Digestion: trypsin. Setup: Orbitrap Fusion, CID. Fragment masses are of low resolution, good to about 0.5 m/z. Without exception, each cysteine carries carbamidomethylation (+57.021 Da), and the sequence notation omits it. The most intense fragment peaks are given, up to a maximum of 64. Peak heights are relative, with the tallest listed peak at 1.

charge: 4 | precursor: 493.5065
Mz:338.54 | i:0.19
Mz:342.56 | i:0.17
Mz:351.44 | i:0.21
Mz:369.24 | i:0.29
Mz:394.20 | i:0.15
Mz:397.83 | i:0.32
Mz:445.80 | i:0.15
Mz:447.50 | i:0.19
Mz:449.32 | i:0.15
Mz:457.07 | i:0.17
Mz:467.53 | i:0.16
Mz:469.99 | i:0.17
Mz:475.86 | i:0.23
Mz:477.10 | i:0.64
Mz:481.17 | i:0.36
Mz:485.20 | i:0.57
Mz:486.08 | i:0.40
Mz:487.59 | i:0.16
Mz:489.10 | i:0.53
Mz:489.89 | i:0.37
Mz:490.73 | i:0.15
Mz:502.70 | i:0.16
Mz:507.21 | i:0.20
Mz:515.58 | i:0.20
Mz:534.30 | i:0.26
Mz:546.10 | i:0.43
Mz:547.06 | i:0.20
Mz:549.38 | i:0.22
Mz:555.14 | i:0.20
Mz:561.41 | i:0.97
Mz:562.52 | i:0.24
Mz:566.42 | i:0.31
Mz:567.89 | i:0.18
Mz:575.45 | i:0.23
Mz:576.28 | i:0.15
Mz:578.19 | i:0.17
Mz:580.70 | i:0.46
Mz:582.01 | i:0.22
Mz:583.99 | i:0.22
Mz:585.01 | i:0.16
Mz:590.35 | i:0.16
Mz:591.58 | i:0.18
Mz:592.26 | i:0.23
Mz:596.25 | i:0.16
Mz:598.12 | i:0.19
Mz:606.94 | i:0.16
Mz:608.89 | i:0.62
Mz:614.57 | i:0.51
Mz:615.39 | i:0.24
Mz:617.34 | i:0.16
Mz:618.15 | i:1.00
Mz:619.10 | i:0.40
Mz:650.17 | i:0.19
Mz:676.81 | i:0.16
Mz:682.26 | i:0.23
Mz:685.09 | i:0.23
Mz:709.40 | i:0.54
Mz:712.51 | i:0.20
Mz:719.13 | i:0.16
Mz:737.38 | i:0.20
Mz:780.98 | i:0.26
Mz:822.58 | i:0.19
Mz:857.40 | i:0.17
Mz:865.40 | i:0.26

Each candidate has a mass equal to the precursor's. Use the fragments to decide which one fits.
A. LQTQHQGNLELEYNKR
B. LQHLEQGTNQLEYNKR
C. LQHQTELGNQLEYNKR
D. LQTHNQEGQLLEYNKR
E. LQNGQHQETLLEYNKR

It is C, LQHQTELGNQLEYNKR.

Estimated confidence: firm
Peak annotations:
* 709.40 = y(5)
* 822.58 = y(6)
* 561.41 = y(9)++
* 618.15 = y(10)++
* 682.26 = y(11)++
* 865.40 = y(14)++
* 507.21 = b(4)
* 737.38 = b(6)
* 575.45 = b(10)++
* 590.35 = b(5)-H2O